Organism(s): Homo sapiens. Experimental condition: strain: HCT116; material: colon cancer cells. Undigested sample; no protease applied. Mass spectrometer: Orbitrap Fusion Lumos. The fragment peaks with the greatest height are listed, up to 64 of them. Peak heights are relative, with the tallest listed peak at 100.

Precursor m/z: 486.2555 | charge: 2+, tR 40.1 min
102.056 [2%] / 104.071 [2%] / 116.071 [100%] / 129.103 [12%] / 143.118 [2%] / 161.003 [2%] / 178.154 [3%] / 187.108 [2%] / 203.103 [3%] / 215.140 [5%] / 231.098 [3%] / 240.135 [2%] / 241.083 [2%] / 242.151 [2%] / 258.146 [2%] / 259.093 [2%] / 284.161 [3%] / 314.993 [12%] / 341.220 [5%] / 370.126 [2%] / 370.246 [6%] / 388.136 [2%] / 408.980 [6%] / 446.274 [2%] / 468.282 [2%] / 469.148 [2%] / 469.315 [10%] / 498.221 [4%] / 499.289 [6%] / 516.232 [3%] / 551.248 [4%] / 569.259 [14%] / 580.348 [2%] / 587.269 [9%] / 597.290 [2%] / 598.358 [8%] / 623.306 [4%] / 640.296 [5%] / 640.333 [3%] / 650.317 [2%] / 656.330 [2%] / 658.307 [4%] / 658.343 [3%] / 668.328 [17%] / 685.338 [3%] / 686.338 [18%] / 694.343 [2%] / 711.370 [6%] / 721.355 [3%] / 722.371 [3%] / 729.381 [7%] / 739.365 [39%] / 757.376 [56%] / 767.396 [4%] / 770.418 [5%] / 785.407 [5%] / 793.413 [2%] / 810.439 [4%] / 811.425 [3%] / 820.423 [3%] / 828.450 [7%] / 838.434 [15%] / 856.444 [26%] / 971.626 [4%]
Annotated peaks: 116.07 -> y1, 757.38 -> b7, 739.37 -> b7-H2O, 856.44 -> b8, 686.34 -> b6, 668.33 -> b6-H2O, 838.43 -> b8-H2O, 569.26 -> b5-H2O, 587.27 -> b5, 729.38 -> a7, 828.45 -> a8, 370.25 -> internal KAVA, 215.14 -> y2, 341.22 -> internal AVAV, 498.22 -> b4-H2O, 231.10 -> a2, 658.34 -> a6, 516.23 -> b4, 259.09 -> b2, 242.15 -> internal AVA, 240.14 -> internal EK-H2O, 370.13 -> b3-H2O, 241.08 -> b2-H2O, 258.15 -> internal EK, 102.06 -> a1, 388.14 -> b3
Top hit: EEEKAVAVP (0.99)
Modified residues: none
Elemental formula: C42H70N10O16
Precursor mass error: -0.7 ppm
Share of listed intensity explained: 70%
Bond coverage: 7 of 8
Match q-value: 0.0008
Protein match: Lethal(3)malignant brain tumor-like protein 3 (L3MBTL3, Q96JM7)
Position in protein: 239-247
Residues the ladder does not order: none